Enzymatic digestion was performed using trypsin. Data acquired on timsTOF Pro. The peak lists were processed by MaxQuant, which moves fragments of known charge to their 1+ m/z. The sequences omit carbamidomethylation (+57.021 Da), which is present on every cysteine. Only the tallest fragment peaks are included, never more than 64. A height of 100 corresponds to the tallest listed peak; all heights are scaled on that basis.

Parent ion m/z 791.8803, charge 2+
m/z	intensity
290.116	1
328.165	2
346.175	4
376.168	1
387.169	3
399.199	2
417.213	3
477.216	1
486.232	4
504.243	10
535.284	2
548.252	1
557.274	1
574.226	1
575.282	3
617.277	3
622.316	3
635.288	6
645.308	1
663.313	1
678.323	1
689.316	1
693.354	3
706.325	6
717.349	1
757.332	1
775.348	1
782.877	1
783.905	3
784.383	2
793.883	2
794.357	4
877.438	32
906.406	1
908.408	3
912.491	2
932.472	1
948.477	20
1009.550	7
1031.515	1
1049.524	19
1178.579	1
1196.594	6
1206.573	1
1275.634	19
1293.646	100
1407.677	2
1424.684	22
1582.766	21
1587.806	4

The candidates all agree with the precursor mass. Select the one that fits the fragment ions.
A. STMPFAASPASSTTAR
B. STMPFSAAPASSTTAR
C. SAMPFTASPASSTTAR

Result: C, SAMPFTASPASSTTAR. Ion types: b and y; matched: 7 for A, 4 for B and 13 for C.

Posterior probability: 99%
Peak annotations: {"y(5)": 535.284, "y(6)": 622.316, "y(7)": 693.354, "y(9)": 877.438, "y(10)": 948.477, "y(11)": 1049.524, "y(12)": 1196.594, "y(13)": 1293.646, "y(14)": 1424.684, "b(3)": 290.116, "b(4)": 387.169, "b(6)": 635.288, "b(7)": 706.325, "y(11)-H2O": 1031.515, "y(12)-H2O": 1178.579, "y(13)-H2O": 1275.634, "b(6)-H2O": 617.277, "b(8)-H2O": 775.348, "precursor-H2O^2+": 782.877, "precursor": 1582.766, "internal PFT-H2O": 328.165, "internal PFT": 346.175, "internal MPF": 376.168, "internal PFTA": 417.213, "internal MPFT": 477.216, "internal PFTAS": 504.243}